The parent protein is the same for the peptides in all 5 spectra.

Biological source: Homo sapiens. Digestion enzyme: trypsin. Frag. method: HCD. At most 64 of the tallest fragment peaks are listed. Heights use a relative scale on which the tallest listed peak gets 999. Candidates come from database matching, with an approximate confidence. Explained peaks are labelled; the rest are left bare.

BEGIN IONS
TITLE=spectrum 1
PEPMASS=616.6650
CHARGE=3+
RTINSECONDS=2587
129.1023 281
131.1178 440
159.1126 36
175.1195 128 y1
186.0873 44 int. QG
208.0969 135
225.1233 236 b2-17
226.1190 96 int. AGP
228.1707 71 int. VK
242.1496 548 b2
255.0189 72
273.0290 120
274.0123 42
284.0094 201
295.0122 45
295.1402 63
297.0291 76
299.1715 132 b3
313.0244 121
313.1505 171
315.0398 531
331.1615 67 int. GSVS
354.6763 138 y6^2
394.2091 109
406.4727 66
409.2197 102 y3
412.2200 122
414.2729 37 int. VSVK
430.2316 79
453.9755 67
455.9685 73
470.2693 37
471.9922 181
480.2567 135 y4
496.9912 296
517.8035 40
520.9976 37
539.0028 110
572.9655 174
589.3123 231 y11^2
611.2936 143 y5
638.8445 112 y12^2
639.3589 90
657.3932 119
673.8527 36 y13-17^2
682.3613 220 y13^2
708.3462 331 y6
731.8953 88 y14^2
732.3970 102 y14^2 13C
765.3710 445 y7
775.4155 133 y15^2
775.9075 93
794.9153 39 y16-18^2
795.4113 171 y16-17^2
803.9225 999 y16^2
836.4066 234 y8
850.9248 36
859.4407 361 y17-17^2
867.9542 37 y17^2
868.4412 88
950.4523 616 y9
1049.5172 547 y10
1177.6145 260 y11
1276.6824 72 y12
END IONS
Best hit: LQGSVSVKVNAGPMAYAR
Reliability: 0.99

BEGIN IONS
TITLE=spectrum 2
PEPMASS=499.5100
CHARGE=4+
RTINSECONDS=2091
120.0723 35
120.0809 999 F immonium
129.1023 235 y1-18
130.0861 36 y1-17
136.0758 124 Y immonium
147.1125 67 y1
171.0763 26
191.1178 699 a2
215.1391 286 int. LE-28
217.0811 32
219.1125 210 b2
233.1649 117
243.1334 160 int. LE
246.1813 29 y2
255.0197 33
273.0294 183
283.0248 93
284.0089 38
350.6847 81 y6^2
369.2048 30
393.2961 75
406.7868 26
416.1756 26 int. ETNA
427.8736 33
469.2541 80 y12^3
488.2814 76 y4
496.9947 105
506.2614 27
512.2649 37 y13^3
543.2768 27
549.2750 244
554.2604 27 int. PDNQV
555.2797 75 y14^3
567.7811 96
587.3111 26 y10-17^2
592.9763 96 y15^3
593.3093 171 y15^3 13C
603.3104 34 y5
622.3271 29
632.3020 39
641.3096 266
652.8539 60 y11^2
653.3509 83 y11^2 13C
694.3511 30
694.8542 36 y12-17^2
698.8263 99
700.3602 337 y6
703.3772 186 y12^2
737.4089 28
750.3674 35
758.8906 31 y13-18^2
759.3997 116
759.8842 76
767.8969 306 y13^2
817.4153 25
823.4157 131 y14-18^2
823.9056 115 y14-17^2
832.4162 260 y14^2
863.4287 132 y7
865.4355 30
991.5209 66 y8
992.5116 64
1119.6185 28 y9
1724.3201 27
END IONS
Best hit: AFLEETNAKKYPDNQVK
Reliability: 0.99

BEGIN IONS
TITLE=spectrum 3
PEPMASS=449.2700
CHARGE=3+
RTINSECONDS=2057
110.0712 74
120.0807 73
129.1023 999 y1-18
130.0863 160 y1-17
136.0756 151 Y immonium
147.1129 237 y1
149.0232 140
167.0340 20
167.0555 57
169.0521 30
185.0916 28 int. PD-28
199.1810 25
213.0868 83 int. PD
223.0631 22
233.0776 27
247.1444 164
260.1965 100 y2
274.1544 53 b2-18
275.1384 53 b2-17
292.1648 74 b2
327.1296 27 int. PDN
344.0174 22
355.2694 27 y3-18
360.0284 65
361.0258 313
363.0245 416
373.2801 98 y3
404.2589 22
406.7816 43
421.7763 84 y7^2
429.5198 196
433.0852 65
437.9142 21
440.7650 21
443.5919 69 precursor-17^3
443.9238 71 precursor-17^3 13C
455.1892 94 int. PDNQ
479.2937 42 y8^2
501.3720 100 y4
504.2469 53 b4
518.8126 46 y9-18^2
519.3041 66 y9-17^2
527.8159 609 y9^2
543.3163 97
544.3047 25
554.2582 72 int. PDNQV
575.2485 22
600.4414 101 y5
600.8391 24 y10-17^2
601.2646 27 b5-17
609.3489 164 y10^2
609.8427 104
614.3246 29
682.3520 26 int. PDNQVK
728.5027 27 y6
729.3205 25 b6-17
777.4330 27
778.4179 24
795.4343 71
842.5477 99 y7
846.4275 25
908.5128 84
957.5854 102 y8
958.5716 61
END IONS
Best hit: KYPDNQVKLLK
Reliability: 0.90

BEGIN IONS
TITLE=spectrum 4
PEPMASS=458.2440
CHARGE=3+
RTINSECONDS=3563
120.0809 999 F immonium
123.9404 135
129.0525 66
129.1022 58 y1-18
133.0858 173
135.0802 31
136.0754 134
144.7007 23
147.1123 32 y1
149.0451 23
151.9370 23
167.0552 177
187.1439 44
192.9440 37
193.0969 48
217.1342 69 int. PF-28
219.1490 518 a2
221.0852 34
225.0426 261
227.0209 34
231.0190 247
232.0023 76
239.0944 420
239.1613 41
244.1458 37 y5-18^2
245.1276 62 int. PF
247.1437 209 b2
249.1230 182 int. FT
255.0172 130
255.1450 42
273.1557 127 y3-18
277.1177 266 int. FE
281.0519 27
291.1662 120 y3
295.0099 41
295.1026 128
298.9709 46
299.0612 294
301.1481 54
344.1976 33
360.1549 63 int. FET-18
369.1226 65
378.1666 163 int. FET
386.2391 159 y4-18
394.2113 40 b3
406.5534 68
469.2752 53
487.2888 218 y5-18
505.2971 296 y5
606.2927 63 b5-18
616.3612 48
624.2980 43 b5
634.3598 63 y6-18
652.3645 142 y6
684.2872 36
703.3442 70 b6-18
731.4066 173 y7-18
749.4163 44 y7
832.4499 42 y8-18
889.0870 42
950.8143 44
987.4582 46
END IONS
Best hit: FVFETPFTLSGK
Reliability: 0.99

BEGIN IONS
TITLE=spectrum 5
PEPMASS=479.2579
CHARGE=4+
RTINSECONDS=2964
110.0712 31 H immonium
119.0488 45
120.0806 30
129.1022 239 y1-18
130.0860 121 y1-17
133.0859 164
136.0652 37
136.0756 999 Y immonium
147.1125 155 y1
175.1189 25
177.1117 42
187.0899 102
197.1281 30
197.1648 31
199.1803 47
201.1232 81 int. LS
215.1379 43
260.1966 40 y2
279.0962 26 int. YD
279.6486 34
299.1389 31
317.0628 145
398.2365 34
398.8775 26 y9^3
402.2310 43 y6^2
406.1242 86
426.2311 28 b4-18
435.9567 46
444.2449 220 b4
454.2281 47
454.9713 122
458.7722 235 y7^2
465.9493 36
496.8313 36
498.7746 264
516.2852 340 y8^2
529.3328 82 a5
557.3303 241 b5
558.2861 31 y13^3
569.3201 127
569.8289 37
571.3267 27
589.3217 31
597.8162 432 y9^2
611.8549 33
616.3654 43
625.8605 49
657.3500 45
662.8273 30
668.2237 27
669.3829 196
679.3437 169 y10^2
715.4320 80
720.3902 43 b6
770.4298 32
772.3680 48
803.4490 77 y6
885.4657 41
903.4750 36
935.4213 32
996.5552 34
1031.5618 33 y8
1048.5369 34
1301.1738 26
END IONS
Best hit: KLSDLYYDIHRSYLK
Reliability: 0.99

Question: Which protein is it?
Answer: Dedicator of cytokinesis protein 10 (DOCK10, Q96BY6).